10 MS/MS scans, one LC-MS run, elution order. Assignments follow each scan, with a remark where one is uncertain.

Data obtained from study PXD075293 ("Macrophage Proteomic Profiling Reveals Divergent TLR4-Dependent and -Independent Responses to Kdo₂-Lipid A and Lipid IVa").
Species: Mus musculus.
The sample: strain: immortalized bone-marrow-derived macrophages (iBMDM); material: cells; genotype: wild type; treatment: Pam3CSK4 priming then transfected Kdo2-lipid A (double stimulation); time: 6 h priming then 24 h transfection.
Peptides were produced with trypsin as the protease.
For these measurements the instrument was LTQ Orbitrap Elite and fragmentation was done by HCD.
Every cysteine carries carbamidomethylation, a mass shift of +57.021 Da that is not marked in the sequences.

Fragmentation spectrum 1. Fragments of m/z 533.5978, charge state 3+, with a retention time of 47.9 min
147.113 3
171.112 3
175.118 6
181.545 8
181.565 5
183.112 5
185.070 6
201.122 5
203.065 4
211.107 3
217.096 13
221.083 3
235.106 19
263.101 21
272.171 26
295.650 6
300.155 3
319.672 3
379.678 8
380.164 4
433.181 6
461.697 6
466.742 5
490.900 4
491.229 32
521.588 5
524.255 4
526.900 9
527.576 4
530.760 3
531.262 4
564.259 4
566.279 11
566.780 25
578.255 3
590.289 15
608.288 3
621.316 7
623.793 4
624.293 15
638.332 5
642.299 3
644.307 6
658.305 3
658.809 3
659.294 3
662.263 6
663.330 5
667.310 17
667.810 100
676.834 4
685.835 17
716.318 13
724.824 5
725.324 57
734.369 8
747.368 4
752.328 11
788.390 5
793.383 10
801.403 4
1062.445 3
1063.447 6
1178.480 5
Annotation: 734.369 [y14^2] | 621.316 [y5-NH3] | 175.118 [y1] | 638.332 [y5] | 524.255 [y4-NH3] | 319.672 [y5^2]
Leading candidate: MM(+15.99)LSGGAPLSPQTHR (prob. 0.55) / M(+15.99)MLSGGAPLSPQTHR (prob. 0.05)
Localization is not certain.

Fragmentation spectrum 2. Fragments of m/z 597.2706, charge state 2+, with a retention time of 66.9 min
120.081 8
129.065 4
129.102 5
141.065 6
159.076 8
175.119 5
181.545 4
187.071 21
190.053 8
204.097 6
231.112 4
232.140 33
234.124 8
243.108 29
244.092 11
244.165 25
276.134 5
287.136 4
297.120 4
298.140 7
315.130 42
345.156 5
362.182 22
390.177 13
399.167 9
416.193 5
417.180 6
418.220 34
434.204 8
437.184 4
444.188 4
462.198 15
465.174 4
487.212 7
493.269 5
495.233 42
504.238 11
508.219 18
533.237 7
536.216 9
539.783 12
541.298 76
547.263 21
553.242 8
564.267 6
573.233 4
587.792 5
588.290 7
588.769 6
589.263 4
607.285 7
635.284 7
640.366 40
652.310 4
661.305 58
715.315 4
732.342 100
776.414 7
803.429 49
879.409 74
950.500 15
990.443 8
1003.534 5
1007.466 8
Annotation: 732.342 [y6] | 879.409 [y7] | 661.305 [y5] | 315.130 [b3] | 495.233 [y8-H2O^2] | 418.220 [y3] | 232.140 [y2] | 547.263 [y4] | 187.071 [b2] | 462.198 [b4] | 244.092 [DQ internal] | 504.238 [y8^2] | 434.204 [a4] | 990.443 [y8-NH3] | 120.081 [immonium F] | 159.076 [a2] | 1007.466 [y8] | 553.242 [y9-NH3^2] | 533.237 [b5] | 175.119 [y1] | 276.134 [QF internal] | 715.315 [y6-NH3] | 444.188 [b4-H2O] | 297.120 [b3-H2O] | 287.136 [a3]
Leading candidate: ADQFANEWGR (prob. 0.99)
Mass error: +0.4 ppm; Bonds covered: 8 of 9; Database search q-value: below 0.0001; Organism: Mus musculus; Residues whose order the peaks leave open: A1-D2
Probably mixed in: AGNFYVPAEPK/2 at m/z 596.80, with 129.065 [b2] | 243.108 [b3] | 244.165 [y2] | 390.177 [b4] | 541.298 [y5] | 640.366 [y6] | 652.310 [b6] | 803.429 [y7] | 950.500 [y8]

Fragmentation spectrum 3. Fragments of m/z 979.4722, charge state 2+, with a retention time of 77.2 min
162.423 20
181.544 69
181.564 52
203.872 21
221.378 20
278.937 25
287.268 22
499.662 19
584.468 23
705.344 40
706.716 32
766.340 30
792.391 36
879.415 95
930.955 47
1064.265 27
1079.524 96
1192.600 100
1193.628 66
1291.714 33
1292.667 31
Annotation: 1192.600 [y12] | 1079.524 [b10] | 879.415 [b8] | 705.344 [y7] | 792.391 [y8] | 766.340 [b7]
Leading candidate: ADESTYVLVTSSGSGVTER (prob. 0.90)
Mass error: +1.1 ppm; Bonds covered: 5 of 18; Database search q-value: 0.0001; Organism: Mus musculus; Residues whose order the peaks leave open: A1-V7, V9-T10, G13-R19

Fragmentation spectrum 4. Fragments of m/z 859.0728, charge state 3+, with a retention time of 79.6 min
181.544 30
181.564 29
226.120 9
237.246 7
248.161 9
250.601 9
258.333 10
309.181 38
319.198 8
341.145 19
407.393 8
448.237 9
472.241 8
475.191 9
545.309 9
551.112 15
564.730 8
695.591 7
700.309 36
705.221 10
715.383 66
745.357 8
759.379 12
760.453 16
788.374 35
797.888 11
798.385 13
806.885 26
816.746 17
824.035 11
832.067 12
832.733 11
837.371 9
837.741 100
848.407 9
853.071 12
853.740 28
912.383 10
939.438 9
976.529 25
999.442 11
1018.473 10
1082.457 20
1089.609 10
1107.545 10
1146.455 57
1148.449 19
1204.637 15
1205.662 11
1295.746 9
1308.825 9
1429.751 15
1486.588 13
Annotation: 837.741 [prec-CH4SO^3] | 715.383 [y13^2] | 1146.455 [b9] | 700.309 [b5] | 976.529 [y9] | 1082.457 [b9-CH4SO] | 341.145 [QPD internal] | 760.453 [y7] | 1204.637 [y11] | 1429.751 [y13] | 1486.588 [b12] | 853.071 [prec-H2O^3] | 912.383 [b7] | 1089.609 [y10] | 545.309 [y10^2] | 248.161 [y2] | 448.237 [y4] | 475.191 [b3] | 564.730 [b9-H2O^2] | 319.198 [y3]
Leading candidate: (+42.01)-M(+15.99)ERPQPDSM(+15.99)PQDLSEALKEATK (prob. 0.99)
Mass error: +0.9 ppm; Bonds covered: 11 of 21; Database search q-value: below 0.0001; Organism: Mus musculus; Residues whose order the peaks leave open: M1-R3, P4-Q5, P6-D7, S8-M9, P10-Q11, S14-E15, A16-K18, T21-K22

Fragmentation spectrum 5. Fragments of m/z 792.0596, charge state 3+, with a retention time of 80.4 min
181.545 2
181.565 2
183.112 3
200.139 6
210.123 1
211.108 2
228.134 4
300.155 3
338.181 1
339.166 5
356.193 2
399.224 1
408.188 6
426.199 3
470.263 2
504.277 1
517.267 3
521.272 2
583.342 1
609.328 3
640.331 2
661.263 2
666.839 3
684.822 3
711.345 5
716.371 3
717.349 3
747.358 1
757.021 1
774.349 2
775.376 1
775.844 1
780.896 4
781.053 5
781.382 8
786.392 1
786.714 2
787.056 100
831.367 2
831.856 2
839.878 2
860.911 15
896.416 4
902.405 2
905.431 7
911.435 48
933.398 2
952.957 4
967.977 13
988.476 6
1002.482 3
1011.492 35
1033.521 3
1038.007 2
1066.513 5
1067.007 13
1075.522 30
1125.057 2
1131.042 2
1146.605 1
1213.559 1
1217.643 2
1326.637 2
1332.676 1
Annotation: 988.476 [y16^2] | 896.416 [y14^2] | 952.957 [y15^2] | 300.155 [b3] | 470.263 [b5] | 831.367 [y13-NH3^2] | 1038.007 [y17^2] | 839.878 [y13^2] | 1131.042 [y19^2] | 775.844 [y12^2] | 399.224 [b4] | 583.342 [b6]
Leading candidate: LGEVALLQGNHQIVEM(+15.99)CYQR (prob. 0.90)
Mass error: +0.0 ppm; Bonds covered: 7 of 19; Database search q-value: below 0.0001; Organism: Mus musculus; Residues whose order the peaks leave open: G2-E3, G9-R20

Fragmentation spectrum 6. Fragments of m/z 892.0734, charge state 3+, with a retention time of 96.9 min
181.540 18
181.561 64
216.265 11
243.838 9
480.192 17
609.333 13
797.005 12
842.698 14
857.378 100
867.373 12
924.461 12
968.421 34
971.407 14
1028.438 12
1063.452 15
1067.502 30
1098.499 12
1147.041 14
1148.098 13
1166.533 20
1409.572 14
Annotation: 968.421 [y8] | 1067.502 [y9] | 480.192 [b4] | 1409.572 [b14] | 867.373 [y7]
Leading candidate: NFAM(+15.99)IGLGCGEGGEVVVTDM(+15.99)DTIEK (prob. 0.60)

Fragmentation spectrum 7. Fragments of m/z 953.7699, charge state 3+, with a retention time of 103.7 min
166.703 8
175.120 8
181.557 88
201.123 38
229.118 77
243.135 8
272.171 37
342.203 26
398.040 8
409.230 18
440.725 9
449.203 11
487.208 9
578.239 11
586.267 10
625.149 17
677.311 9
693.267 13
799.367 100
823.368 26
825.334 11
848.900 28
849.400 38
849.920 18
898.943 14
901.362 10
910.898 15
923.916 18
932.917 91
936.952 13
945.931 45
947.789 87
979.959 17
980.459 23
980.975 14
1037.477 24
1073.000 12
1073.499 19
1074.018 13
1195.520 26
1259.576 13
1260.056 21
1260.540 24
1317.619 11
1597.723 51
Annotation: 799.367 [y13^2] | 229.118 [b2] | 1597.723 [y13] | 849.400 [y14^2 isotope] | 201.123 [a2] | 272.171 [y2] | 848.900 [y14^2] | 342.203 [b3] | 1037.477 [y17^2] | 980.459 [y16^2 isotope] | 1073.499 [y18^2 isotope] | 409.230 [y3] | 979.959 [y16^2] | 1073.000 [y18^2] | 449.203 [ADYV internal] | 586.267 [b5] | 175.120 [y1]
Leading candidate: DLLEDEADYVVPVEDNDENYIHPR (prob. 0.90)
Mass error: -0.1 ppm; Bonds covered: 11 of 23; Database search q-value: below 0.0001; Organism: Mus musculus; Residues whose order the peaks leave open: D1-L2, E4-D5, Y9-V10, P12-I21

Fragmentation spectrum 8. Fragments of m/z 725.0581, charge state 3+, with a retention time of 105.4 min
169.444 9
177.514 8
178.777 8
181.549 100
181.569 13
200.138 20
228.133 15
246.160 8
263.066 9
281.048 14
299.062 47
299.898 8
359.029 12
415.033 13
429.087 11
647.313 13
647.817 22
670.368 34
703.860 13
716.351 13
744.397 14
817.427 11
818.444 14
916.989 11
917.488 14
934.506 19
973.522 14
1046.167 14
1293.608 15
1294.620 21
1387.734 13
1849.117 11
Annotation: 1294.620 [y12 isotope] | 200.138 [a2] | 1293.608 [y12] | 228.133 [b2] | 973.522 [y18^2] | 917.488 [y17^2 isotope] | 647.313 [y12^2] | 703.860 [y13^2] | 916.989 [y17^2]
Leading candidate: NILALIELPSANTVGEEHPR (prob. 0.60)

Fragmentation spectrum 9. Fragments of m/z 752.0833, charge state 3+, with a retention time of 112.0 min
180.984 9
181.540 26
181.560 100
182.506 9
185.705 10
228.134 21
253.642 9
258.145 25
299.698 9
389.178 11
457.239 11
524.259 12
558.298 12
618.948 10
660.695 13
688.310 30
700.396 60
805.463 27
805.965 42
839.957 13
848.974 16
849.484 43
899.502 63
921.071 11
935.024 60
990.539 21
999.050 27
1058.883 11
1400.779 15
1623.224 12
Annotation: 899.502 [y17^2] | 700.396 [y13^2] | 935.024 [y18^2] | 805.965 [y15^2 isotope] | 805.463 [y15^2] | 999.050 [y19^2] | 258.145 [b3] | 990.539 [y19-NH3^2] | 228.134 [VQ internal] | 848.974 [y16^2] | 457.239 [b5]
Leading candidate: SAVQATSPIPAHSLAAFGLFLR (prob. 0.90)
Mass error: +0.5 ppm; Bonds covered: 6 of 21; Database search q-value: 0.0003; Organism: Mus musculus; Residues whose order the peaks leave open: S1-V3, P8-I9, P10-R22

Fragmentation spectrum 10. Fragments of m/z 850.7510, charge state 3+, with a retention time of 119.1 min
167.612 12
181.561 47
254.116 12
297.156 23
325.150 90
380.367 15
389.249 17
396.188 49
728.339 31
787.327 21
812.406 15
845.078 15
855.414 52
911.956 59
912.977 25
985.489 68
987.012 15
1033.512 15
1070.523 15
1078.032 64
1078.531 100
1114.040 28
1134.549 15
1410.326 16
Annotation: 1078.531 [y19^2 isotope] | 325.150 [b4] | 985.489 [y17^2] | 1078.032 [y19^2] | 911.956 [y16^2] | 855.414 [y15^2] | 396.188 [b5] | 728.339 [b8] | 297.156 [a4] | 389.249 [y3] | 1134.549 [y10] | 1033.512 [y9] | 845.078 [prec-NH3^3] | 254.116 [b3]
Leading candidate: (-17.03)-QAAAAGQFLSNVQFTHAFSSDLTR (prob. 0.90)
Mass error: +0.5 ppm; Bonds covered: 9 of 23; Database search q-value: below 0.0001; Organism: Mus musculus; Residues whose order the peaks leave open: Q1-A3, G6-Q7, S10-F14, H16-D21, L22-R24